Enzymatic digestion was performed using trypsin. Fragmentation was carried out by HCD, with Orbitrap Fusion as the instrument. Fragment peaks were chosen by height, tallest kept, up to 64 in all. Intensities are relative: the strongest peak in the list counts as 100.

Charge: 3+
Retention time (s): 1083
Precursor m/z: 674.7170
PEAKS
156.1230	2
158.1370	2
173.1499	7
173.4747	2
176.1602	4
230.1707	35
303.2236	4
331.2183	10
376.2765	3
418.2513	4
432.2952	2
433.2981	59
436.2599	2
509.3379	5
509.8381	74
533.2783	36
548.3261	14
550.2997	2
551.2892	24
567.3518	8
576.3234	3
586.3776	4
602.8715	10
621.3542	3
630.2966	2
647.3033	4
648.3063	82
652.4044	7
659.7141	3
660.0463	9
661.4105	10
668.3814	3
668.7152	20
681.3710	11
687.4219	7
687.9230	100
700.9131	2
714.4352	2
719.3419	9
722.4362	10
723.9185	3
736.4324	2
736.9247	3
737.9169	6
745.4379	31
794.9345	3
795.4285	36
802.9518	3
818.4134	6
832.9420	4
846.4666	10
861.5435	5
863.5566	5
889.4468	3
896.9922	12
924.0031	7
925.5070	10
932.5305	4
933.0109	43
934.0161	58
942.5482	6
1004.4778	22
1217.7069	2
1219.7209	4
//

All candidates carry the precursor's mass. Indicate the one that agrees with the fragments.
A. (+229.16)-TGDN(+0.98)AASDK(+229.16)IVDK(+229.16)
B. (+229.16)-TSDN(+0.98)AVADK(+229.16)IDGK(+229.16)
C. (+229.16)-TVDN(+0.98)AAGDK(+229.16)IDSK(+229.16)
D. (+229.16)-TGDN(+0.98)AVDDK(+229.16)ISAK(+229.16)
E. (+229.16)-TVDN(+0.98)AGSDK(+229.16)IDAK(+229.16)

Result: B, (+229.16)-TSDN(+0.98)AVADK(+229.16)IDGK(+229.16).

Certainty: 99%
Fragment assignments:
m/z 230.1707: intact tag
m/z 303.2236: a1
m/z 331.2183: b1
m/z 376.2765: y1
m/z 418.2513: b2
m/z 433.2981: y2
m/z 509.8381: y5++
m/z 533.2783: b3
m/z 548.3261: y3
m/z 567.3518: y6++
m/z 586.3776: int. DK(+229.16)I
m/z 602.8715: y7++
m/z 630.2966: b4-H2O
m/z 648.3063: b4
m/z 652.4044: y8++
m/z 661.4105: y4
m/z 668.7152: precursor-H2O+++
m/z 681.3710: b9++
m/z 687.9230: y9++
m/z 719.3419: b5
m/z 736.4324: y10-H2O++
m/z 736.9247: y10-NH3++
m/z 737.9169: b10++
m/z 745.4379: y10++
m/z 795.4285: b11++
m/z 802.9518: y11++
m/z 818.4134: b6
m/z 846.4666: y12++
m/z 889.4468: b7
m/z 1004.4778: b8